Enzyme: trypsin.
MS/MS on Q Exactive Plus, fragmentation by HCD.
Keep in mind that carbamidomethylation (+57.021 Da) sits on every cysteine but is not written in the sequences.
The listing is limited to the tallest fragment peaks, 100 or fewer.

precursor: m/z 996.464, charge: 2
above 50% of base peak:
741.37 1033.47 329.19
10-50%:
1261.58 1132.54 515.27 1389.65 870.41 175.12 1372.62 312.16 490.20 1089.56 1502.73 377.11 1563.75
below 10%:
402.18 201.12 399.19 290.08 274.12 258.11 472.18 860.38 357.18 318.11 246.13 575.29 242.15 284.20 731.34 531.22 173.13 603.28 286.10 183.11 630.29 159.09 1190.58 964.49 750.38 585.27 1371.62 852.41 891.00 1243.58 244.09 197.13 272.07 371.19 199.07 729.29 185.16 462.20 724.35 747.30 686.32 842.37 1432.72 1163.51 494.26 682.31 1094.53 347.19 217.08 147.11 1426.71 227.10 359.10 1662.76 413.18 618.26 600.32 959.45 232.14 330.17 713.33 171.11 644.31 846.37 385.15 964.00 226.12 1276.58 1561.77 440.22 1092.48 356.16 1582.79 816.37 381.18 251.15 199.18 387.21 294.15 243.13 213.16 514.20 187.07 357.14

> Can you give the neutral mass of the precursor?
M = (m/z − 1.00728) × 2 = 1990.913 Da.

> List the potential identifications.
LSECLQEVYEPEWPGR
Assignment confidence: 99%
Lower-ranked matches: none close

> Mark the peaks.
741.37 (y6+), 1033.47 (y8+), 329.19 (y3+), 1261.58 (y10+), 1132.54 (y9+), 515.27 (y4+), 1389.65 (y11+), 870.41 (y7+), 175.12 (y1+), 1372.62 (y11-NH3+), 490.20 (b4+), 1502.73 (y12+), 377.11 (SEC internal), 402.18 (CLQ internal), 201.12 (b2+), 290.08 (EC internal), 274.12 (CL internal), 258.11 (QE internal), 472.18 (b4-H2O+), 860.38 (b7+), 246.13 (CL-CO internal), 575.29 (a5+), 242.15 (LQ internal), 731.34 (b6+), 173.13 (a2+), 603.28 (b5+), 183.11 (b2-H2O+), 159.09 (W immonium), 585.27 (b5-H2O+), 852.41 (y7-H2O+), 1243.58 (y10-H2O+), 272.07 (EC-H2O internal), 371.19 (LQE internal), 199.07 (SE-H2O internal), 462.20 (a4+), 724.35 (y6-NH3+), 686.32 (y11-H2O++), 842.37 (b7-H2O+), 217.08 (SE internal), 227.10 (EP internal), 359.10 (SEC-H2O internal), 1662.76 (y13+), 413.18 (PEW internal), 959.45 (b8+), 232.14 (y2+), 330.17 (b3+), 713.33 (b6-H2O+), 644.31 (y5+)